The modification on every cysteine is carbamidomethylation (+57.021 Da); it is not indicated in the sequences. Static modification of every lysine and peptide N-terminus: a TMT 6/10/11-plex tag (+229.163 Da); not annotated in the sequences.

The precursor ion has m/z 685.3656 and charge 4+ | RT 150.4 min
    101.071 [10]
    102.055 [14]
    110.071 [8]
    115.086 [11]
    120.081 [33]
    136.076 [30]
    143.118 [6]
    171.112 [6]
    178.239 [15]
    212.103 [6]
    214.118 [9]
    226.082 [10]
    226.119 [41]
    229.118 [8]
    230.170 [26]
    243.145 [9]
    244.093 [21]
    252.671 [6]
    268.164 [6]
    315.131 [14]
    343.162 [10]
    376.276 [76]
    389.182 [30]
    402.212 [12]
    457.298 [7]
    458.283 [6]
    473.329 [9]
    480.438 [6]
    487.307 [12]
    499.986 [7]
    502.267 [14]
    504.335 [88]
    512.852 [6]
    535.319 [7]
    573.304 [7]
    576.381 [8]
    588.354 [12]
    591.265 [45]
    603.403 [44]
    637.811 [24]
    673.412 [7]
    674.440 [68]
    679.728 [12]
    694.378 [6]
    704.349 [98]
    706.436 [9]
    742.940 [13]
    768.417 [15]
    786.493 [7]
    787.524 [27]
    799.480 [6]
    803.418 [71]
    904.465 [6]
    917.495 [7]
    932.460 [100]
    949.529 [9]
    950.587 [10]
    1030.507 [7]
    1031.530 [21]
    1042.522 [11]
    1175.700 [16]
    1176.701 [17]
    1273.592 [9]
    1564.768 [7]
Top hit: DMDLVEVNEAFAPQYLAVQK (secure)
Mods: only the fixed ones
Elemental formula: C118[13C]8H198N26[15N]2O37S
Organism: Felis catus
Precursor neutral mass: 2737.433 Da
Residues whose order the peaks leave open: D1-D3, N8-A12, P13-Q14
Fragment annotation:
    101.071 [10] immonium Q
    102.055 [14] immonium E
    110.071 [8] ?
    115.086 [11] ?
    120.081 [33] immonium F
    136.076 [30] immonium Y
    143.118 [6] int AV-CO
    171.112 [6] int AV
    178.239 [15] ?
    212.103 [6] ?
    214.118 [9] int VN
    226.082 [10] int NE-H2O
    226.119 [41] int PQ
    229.118 [8] int DL
    230.170 [26] tag ion
    243.145 [9] ?
    244.093 [21] int NE
    252.671 [6] y(2)(2+)
    268.164 [6] ?
    315.131 [14] int NEA
    343.162 [10] int EVN
    376.276 [76] y(1)
    389.182 [30] int PQY
    402.212 [12] ?
    457.298 [7] ?
    458.283 [6] ?
    473.329 [9] ?
    480.438 [6] ?
    487.307 [12] y(2)-NH3
    499.986 [7] ?
    502.267 [14] int PQYL
    504.335 [88] y(2)
    512.852 [6] ?
    535.319 [7] ?
    573.304 [7] int PQYLA
    576.381 [8] ?
    588.354 [12] y(8)(2+)
    591.265 [45] b(3)
    603.403 [44] y(3)
    637.811 [24] ?
    673.412 [7] ?
    674.440 [68] y(4)
    679.728 [12] ?
    694.378 [6] ?
    704.349 [98] b(4)
    706.436 [9] ?
    742.940 [13] ?
    768.417 [15] ?
    786.493 [7] ?
    787.524 [27] y(5)
    799.480 [6] ?
    803.418 [71] b(5)
    904.465 [6] a(6)
    917.495 [7] ?
    932.460 [100] b(6)
    949.529 [9] ?
    950.587 [10] y(6)
    1030.507 [7] ?
    1031.530 [21] b(7)
    1042.522 [11] ?
    1175.700 [16] y(8)
    1176.701 [17] y(8) iso1
    1273.592 [9] ?
    1564.768 [7] ?

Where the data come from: The material is from Felis catus. Conditions of this sample: material: kidney medulla. Peptides were generated by digestion with trypsin. Measured on Orbitrap Fusion Lumos.